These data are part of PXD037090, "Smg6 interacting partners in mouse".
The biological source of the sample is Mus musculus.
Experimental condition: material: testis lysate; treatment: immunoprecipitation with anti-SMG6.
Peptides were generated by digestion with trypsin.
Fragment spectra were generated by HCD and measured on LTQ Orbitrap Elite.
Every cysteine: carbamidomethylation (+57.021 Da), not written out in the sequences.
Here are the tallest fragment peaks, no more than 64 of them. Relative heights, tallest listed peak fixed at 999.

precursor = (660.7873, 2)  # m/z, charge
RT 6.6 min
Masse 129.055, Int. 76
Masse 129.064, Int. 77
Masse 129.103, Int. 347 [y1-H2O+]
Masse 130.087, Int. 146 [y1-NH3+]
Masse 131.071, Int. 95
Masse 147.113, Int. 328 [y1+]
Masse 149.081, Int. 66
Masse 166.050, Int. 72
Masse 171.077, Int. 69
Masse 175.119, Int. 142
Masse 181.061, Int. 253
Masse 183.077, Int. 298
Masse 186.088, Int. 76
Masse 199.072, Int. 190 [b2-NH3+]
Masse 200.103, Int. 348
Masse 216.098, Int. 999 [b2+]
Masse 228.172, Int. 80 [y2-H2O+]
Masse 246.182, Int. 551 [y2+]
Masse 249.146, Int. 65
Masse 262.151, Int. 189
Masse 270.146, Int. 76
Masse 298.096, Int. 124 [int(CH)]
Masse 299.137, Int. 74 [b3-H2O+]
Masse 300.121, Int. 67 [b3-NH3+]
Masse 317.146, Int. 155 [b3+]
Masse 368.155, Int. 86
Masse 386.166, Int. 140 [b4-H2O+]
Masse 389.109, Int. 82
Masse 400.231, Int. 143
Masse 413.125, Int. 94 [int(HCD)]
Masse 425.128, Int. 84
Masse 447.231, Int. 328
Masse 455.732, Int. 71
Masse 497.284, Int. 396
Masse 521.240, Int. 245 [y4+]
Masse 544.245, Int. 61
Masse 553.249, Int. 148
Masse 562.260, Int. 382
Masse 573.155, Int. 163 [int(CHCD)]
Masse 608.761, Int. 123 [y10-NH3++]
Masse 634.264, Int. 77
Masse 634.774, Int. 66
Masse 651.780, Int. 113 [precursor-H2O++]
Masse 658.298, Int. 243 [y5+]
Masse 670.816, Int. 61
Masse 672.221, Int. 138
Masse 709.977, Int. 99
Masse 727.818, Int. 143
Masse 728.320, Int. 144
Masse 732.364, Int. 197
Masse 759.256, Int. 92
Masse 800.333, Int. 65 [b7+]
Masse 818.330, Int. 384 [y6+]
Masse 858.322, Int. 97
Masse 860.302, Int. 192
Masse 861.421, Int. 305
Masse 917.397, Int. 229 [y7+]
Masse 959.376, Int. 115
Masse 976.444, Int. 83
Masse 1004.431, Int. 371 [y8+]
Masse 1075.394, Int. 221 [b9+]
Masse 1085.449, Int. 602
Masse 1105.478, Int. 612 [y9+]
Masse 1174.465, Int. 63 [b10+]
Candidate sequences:
  SQTSVCHCDVK: very strong
Monoisotopic mass: 1319.5598 Da
Matched intensity: 50%
Cleavages seen: 8 of 10
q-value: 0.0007
Source protein: E3 ubiquitin-protein ligase TRIM69 (Trim69, Q80X56)
Location: 342-352
Precursor neutral mass: 1319.560 Da